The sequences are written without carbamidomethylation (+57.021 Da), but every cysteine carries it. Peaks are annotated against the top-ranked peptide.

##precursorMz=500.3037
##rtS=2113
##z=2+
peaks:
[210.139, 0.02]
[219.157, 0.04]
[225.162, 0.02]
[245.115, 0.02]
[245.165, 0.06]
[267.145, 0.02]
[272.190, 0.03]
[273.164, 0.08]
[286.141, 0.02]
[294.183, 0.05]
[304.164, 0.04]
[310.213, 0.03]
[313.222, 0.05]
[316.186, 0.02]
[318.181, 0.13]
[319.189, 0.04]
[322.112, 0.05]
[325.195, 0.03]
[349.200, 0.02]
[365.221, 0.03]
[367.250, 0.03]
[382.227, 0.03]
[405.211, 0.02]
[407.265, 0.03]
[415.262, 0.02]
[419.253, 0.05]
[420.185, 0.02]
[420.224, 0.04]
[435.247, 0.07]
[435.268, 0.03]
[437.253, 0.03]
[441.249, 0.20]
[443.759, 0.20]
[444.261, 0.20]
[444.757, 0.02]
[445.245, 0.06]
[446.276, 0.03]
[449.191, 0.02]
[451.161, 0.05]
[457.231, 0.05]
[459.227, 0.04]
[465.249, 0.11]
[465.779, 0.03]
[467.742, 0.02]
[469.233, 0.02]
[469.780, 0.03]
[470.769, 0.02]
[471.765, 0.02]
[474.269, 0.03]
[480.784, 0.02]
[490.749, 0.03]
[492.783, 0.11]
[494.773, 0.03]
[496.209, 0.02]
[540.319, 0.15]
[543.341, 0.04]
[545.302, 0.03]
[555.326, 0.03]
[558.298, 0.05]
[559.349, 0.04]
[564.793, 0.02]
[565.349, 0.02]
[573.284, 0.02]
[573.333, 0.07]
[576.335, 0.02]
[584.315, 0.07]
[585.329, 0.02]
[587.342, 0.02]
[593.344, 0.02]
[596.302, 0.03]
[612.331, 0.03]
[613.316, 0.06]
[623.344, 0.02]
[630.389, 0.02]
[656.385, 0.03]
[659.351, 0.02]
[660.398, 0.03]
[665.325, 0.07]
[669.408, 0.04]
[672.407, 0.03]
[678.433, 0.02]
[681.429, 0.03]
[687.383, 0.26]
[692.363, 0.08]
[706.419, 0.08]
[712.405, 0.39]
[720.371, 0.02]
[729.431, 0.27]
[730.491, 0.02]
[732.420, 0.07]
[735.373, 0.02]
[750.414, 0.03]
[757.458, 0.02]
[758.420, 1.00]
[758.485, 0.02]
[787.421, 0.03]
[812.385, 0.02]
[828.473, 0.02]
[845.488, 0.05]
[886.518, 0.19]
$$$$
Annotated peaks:
b2-NH3 225.16
y2 294.18
b3 313.22
int AFV 318.18
y7-NH3(2+) 435.25
y3 441.25
y7(2+) 443.76
y7(2+)+i 444.26
int KAFV 446.28
int AFVF 465.25
y4 540.32
b5 559.35
a6 678.43
y5 687.38
b6 706.42
y6 758.42
y7 886.52
Best candidate: LKAFVFFK (0.99)
PTMs: none | Elemental formula: C53H78N10O9 | Theoretical neutral mass: 998.5953 Da | Intensity explained: 45% | Bond coverage: 6 of 7

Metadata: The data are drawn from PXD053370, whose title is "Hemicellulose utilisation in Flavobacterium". The sample material stems from Flavobacterium sp. F52. Protein digestion was performed with trypsin. For these measurements the instrument was Orbitrap Fusion.